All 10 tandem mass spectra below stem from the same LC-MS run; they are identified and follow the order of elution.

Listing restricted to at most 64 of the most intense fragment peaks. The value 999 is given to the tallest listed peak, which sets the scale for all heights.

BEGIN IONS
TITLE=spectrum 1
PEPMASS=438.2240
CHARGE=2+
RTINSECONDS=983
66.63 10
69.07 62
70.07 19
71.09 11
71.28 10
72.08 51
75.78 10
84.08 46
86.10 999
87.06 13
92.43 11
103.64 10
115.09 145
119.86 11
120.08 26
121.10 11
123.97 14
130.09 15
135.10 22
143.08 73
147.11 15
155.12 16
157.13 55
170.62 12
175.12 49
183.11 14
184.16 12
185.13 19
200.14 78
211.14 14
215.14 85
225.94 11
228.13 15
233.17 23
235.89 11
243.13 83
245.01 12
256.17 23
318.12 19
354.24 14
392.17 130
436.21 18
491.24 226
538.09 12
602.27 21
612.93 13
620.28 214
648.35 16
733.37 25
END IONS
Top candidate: AAIEVGC(cam)R
Assignment confidence: 0.99
Next best: n/a
Chemical formula: C35H62N12O12S
Matched intensity: 78%
Order not fixed by the main ion series: G6-C7
Peak annotations: 72.08: imm(V) | 86.10: imm(L/I) | 115.09: a2 | 143.08: b2 | 157.13: int. AI-CO | 175.12: y1 | 185.13: int. AI | 215.14: int. IE-CO | 243.13: int. IE | 256.17: b3 | 318.12: y2-NH3 | 392.17: y3 | 491.24: y4 | 602.27: y5-H2O | 620.28: y5 | 733.37: y6

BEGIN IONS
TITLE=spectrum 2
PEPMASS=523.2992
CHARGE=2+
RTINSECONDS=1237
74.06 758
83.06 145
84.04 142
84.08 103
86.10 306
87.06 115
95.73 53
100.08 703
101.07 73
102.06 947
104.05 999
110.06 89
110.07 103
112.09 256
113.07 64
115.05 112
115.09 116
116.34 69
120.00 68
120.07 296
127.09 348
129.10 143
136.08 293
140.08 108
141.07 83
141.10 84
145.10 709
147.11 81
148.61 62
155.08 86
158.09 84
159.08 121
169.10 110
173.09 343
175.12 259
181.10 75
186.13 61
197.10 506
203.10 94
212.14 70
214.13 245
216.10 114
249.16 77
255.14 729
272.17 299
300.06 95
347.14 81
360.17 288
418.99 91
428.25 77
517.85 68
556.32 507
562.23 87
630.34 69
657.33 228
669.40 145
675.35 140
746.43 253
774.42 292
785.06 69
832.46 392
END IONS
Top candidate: GRYIGQVPR
Assignment confidence: 0.99
Next best: n/a
Chemical formula: C46H76N16O12
Matched intensity: 38%
Order not fixed by the main ion series: G1-R2, G5-Q6
Peak annotations: 84.04: imm(Q-NH3) | 86.10: imm(L/I) | 101.07: imm(Q) | 112.09: imm(R-NH3) | 136.08: imm(Y) | 158.09: y1-NH3 | 175.12: y1 | 197.10: b2-NH3 | 214.13: b2 | 255.14: y2-NH3 | 272.17: y2 | 360.17: b3-NH3 | 556.32: y5 | 669.40: y6 | 675.35: b6 | 746.43: a7 | 774.42: b7 | 832.46: y7

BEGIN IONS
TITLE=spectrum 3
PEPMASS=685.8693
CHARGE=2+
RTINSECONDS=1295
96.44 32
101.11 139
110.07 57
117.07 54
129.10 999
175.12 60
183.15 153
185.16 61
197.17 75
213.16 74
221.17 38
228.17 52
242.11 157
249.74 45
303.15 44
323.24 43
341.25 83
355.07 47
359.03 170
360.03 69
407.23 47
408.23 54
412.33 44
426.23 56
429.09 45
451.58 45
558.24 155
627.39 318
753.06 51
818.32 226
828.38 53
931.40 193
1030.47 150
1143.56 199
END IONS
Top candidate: KVIVIMEHC(cam)NK
Assignment confidence: 0.99
Next best: n/a
Chemical formula: C59H103N17O16S2
Matched intensity: 56%
Protein's organism: Helicobacter pylori
Order not fixed by the main ion series: K1-V2, M6-E7, H8-K11
Peak annotations: 101.11: a1 | 110.07: imm(H) | 129.10: y1-H2O | 228.17: b2 | 323.24: b3-H2O | 341.25: b3 | 558.24: y4 | 818.32: y6 | 931.40: y7 | 1030.47: y8 | 1143.56: y9

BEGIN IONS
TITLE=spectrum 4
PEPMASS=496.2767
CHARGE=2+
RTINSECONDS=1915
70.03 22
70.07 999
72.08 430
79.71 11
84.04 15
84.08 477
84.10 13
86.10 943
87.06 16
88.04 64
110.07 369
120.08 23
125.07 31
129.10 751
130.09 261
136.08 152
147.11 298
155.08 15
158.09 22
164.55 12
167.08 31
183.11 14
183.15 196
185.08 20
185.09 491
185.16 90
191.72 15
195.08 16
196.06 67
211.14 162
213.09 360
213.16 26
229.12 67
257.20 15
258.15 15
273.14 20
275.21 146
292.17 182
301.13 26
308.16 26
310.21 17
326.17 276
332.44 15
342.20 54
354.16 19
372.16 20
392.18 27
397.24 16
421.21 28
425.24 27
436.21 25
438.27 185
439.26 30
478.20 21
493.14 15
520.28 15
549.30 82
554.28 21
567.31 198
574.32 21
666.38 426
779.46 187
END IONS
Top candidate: DPLVEYKK
Assignment confidence: 0.99
Next best: n/a
Chemical formula: C46H74N10O14
Matched intensity: 89%
Protein's organism: Helicobacter pylori
Order not fixed by the main ion series: D1-P2
Peak annotations: 70.07: imm(P) | 72.08: imm(V) | 84.04: imm(E-H2O) | 84.08: imm(K-NH3) | 86.10: imm(L/I) | 88.04: a1 | 129.10: y1-H2O | 130.09: y1-NH3 | 136.08: imm(Y) | 147.11: y1 | 183.15: int. PL-CO | 185.09: a2 | 185.16: int. LV-CO | 195.08: b2-H2O | 211.14: int. PL | 213.09: b2 | 213.16: int. LV | 229.12: int. VE | 257.20: y2-H2O | 275.21: y2 | 292.17: int. YK | 308.16: b3-H2O | 310.21: int. PLV | 326.17: b3 | 342.20: int. LVE | 392.18: int. VEY | 421.21: int. EYK | 425.24: b4 | 438.27: y3 | 520.28: int. VEYK | 549.30: y4-H2O | 554.28: b5 | 567.31: y4 | 666.38: y5 | 779.46: y6

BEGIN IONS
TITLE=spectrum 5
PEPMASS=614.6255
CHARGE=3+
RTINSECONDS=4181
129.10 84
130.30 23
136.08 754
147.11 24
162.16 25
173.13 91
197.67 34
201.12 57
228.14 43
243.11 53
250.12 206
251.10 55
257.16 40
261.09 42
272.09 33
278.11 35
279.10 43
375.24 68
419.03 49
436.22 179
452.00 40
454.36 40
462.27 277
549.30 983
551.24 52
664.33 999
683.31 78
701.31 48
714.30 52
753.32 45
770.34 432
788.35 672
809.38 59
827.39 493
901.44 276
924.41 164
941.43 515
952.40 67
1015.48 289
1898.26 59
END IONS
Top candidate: KGANQDSSINYDSSSRL
Assignment confidence: 0.99
Next best: n/a
Chemical formula: C74H120N24O31
Matched intensity: 89%
Protein's organism: Helicobacter pylori
Order not fixed by the main ion series: K1-A3, N4-S7, S15-L17
Peak annotations: 136.08: imm(Y) | 173.13: int. SI-CO | 201.12: int. SI | 228.14: int. IN | 243.11: int. NQ | 250.12: int. NY-CO | 251.10: int. YD-CO | 257.16: b3 | 278.11: int. NY | 279.10: int. YD | 375.24: y3 | 462.27: y4 | 549.30: y5 | 664.33: y6 | 683.31: b7-H2O | 701.31: b7 | 770.34: b8-H2O | 788.35: b8 | 809.38: y7-H2O | 827.39: y7 | 901.44: b9 | 924.41: y8-NH3 | 941.43: y8 | 1015.48: b10

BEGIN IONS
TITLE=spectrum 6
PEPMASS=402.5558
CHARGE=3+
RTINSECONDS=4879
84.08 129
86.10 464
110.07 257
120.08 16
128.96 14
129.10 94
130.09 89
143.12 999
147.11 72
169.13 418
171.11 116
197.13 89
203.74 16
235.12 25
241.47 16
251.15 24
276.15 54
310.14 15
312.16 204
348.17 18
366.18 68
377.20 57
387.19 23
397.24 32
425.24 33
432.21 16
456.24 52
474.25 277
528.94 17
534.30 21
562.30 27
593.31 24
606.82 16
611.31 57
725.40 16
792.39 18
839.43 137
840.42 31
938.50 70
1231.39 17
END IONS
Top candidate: GIPVDIHPTEK
Assignment confidence: 0.99
Next best: n/a
Chemical formula: C54H88N14O17
Matched intensity: 91%
Protein's organism: Helicobacter pylori
Order not fixed by the main ion series: G1-I2, D5-H7
Peak annotations: 84.08: imm(K-NH3) | 86.10: imm(L/I) | 110.07: imm(H) | 129.10: y1-H2O | 130.09: y1-NH3 | 143.12: a2 | 147.11: y1 | 169.13: int. PV-CO | 171.11: b2 | 197.13: int. PV | 235.12: int. HP | 251.15: int. IH | 276.15: y2 | 312.16: int. PVD | 366.18: int. DIH | 377.20: y3 | 425.24: int. IPVD | 456.24: y4-H2O | 474.25: y4 | 562.30: int. PVDIH | 593.31: y5-H2O | 839.43: y7 | 938.50: y8

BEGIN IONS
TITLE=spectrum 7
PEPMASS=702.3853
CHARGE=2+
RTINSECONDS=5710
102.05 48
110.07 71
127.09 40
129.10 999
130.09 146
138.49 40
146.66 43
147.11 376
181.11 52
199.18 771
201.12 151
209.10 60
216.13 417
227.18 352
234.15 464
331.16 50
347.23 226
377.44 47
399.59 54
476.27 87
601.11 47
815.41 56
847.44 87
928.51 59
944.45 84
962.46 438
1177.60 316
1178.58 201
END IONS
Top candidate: LLSKDEEIELSK
Assignment confidence: 0.99
Next best: n/a
Chemical formula: C61H106N14O23
Matched intensity: 88%
Protein's organism: Helicobacter pylori
Order not fixed by the main ion series: S3-K4
Peak annotations: 102.05: imm(E) | 129.10: y1-H2O | 130.09: y1-NH3 | 147.11: y1 | 199.18: a2 | 201.12: int. LS | 216.13: y2-H2O | 227.18: b2 | 234.15: y2 | 331.16: int. SKD | 347.23: y3 | 476.27: y4 | 815.41: b7 | 847.44: y7 | 944.45: y8-H2O | 962.46: y8 | 1177.60: y10

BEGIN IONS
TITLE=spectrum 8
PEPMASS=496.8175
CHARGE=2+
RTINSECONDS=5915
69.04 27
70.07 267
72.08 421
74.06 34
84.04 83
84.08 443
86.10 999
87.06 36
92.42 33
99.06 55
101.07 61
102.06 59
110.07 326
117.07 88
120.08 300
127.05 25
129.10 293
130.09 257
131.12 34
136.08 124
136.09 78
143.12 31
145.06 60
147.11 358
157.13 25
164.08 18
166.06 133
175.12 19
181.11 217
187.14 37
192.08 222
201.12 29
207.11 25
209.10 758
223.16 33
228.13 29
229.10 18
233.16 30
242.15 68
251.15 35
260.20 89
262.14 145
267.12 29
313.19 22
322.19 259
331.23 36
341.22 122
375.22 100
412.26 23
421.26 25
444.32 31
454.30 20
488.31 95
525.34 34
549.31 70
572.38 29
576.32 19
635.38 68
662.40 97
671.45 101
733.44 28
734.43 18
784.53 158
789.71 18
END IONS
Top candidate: AHLVQLALK
Assignment confidence: 0.99
Next best: n/a
Chemical formula: C46H81N13O11
Matched intensity: 71%
Protein's organism: Helicobacter pylori
Order not fixed by the main ion series: A1-H2
Peak annotations: 72.08: imm(V) | 84.04: imm(Q-NH3) | 84.08: imm(K-NH3) | 86.10: imm(L/I) | 101.07: imm(Q) | 110.07: imm(H) | 129.10: y1-H2O | 130.09: y1-NH3 | 147.11: y1 | 181.11: a2 | 209.10: b2 | 223.16: int. HL-CO | 228.13: int. VQ | 242.15: int. QL | 251.15: int. HL | 260.20: y2 | 313.19: int. QLA | 322.19: b3 | 331.23: y3 | 341.22: int. LVQ | 412.26: int. VQLA | 421.26: b4 | 444.32: y4 | 454.30: int. LVQL | 488.31: precursor-NH3++ | 549.31: b5 | 572.38: y5 | 662.40: b6 | 671.45: y6 | 733.44: b7 | 784.53: y7

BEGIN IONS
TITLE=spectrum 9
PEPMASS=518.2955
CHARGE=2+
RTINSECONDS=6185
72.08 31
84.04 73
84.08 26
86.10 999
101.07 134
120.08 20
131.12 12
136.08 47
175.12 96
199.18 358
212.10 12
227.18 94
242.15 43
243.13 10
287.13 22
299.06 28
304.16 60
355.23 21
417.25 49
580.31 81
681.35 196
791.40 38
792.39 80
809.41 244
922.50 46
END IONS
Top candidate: ILQTYIER
Assignment confidence: 0.99
Next best: n/a
Chemical formula: C47H78N12O14
Matched intensity: 95%
Order not fixed by the main ion series: none
Peak annotations: 84.04: imm(E-H2O) | 86.10: imm(L/I) | 101.07: imm(Q) | 136.08: imm(Y) | 175.12: y1 | 199.18: a2 | 227.18: b2 | 242.15: int. LQ | 243.13: int. IE | 287.13: y2-NH3 | 304.16: y2 | 355.23: b3 | 417.25: y3 | 580.31: y4 | 681.35: y5 | 791.40: y6-H2O | 792.39: y6-NH3 | 809.41: y6 | 922.50: y7

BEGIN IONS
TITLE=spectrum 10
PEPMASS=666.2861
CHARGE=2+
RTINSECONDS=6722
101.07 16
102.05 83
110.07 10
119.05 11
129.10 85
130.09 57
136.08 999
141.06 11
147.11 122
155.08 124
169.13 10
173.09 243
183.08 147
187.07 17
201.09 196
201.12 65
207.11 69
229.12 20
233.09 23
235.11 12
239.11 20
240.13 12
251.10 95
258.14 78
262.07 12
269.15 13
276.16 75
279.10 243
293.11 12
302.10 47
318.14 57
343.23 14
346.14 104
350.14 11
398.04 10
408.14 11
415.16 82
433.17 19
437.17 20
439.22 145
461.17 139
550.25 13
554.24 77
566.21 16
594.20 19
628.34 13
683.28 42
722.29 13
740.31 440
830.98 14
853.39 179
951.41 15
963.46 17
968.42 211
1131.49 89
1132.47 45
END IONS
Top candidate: EAYDLGEDYEK
Assignment confidence: 0.99
Next best: n/a
Chemical formula: C58H82N12O24
Matched intensity: 87%
Order not fixed by the main ion series: E1-A2
Peak annotations: 102.05: a1 | 129.10: y1-H2O | 130.09: y1-NH3 | 136.08: imm(Y) | 147.11: y1 | 173.09: a2 | 183.08: b2-H2O | 187.07: int. GE | 201.09: b2 | 201.12: int. DL-CO | 207.11: int. AY-CO | 229.12: int. DL | 235.11: int. AY | 251.10: int. YD-CO | 258.14: y2-H2O | 276.16: y2 | 279.10: int. YD | 293.11: int. YE | 302.10: int. GED | 346.14: b3-H2O | 350.14: int. AYD | 408.14: int. EDY | 439.22: y3 | 461.17: b4-H2O | 554.24: y4 | 683.28: y5 | 722.29: y6-H2O | 740.31: y6 | 853.39: y7 | 968.42: y8 | 1131.49: y9

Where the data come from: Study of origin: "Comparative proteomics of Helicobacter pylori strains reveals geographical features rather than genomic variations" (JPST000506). Sample conditions: organism: Helicobacter pylori. Proteins were cut into peptides with trypsin.